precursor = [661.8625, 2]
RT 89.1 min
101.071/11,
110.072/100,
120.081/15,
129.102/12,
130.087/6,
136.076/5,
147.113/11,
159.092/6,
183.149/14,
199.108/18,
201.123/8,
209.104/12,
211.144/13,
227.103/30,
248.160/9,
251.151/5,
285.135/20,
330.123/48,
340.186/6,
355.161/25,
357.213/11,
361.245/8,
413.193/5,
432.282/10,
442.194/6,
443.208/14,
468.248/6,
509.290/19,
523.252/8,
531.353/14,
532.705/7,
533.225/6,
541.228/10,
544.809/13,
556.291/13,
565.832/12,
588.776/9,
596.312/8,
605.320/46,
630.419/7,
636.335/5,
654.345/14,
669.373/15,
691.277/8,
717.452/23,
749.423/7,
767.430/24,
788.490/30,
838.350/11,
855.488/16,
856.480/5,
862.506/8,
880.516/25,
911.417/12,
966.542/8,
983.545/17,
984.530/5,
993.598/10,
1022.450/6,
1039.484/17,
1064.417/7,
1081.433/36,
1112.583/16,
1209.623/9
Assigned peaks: 101.071 [immonium Q], 110.072 [immonium H], 183.149 [a2], 199.108 [int. PE-28], 209.104 [int. HA], 211.144 [b2], 227.103 [int. PE], 251.151 [int. LH], 330.123 [y3], 340.186 [b3], 355.161 [int. PEQ], 442.194 [int. PEQS], 443.208 [y4], 468.248 [b4], 556.291 [y5], 565.832 [b10^2], 596.312 [y11-18^2], 605.320 [y11^2], 636.335 [b6-18], 654.345 [b6], 669.373 [y6], 749.423 [b7-18], 767.430 [b7], 855.488 [y8], 862.506 [b8-18], 880.516 [b8], 983.545 [y9], 993.598 [b9], 1112.583 [y10], 1209.623 [y11]
Best match: IPEQSVLLLHAC, secure, 99%
Mods: none | Molecular formula: C59H99N15O17S | Calculated mass: 1321.7064 Da | Error: +3.1 ppm | Explained intensity: 59% | Bonds covered: 9 of 11 | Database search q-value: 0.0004 | Species: Mus musculus | Specificity: one end was not made by the enzyme | Order not fixed by the main ion series: S5-V6, A11-C12

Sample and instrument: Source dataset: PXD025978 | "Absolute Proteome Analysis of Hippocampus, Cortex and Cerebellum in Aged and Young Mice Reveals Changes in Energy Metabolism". Sample: Mus musculus. The sample: strain: C57BL/10J; extract: SDS lysate, MED FASP LysC and trypsin digest. The peptides come from proteins digested with trypsin. The mass spectrometer used was Q Exactive HF, with HCD as the fragmentation method.